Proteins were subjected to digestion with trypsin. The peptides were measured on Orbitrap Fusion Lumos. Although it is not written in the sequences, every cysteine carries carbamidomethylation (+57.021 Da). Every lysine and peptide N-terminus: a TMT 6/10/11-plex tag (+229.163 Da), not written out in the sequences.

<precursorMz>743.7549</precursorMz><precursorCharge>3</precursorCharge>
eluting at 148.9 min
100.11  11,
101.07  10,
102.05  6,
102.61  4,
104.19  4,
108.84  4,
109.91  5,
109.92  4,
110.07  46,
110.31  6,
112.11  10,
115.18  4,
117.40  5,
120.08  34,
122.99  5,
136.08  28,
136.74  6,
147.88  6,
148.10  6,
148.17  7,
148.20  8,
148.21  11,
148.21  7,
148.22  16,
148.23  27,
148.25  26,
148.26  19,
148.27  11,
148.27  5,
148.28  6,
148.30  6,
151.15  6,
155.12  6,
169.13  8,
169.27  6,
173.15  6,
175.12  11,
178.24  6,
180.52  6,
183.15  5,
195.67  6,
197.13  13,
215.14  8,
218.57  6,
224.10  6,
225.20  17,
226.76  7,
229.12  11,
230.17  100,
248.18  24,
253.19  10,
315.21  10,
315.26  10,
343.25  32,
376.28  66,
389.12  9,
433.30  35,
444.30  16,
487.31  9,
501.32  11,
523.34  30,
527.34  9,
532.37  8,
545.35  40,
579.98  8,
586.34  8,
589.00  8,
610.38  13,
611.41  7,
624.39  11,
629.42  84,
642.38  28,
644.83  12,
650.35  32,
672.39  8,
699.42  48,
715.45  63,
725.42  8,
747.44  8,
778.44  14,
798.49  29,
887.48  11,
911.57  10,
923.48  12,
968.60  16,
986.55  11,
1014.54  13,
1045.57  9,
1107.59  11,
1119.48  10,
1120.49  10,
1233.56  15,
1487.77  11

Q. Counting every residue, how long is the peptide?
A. Its length is 18 residues.

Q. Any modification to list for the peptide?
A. Nope.

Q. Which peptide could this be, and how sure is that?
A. ILGLGDLGCNGMGIPVGK
Posterior probability: 0.99

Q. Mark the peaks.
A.
376.28	y1
433.30	y2
532.37	y3
629.42	y4
315.21	y4²⁺
343.25	b1
798.49	b6
911.57	b7
968.60	b8
611.41	y4-H2O
315.26	a1
389.12	int GCNG
230.17	tag ion

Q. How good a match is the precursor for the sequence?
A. Against the calculated m/z of 743.7548, the error is +0.1 ppm.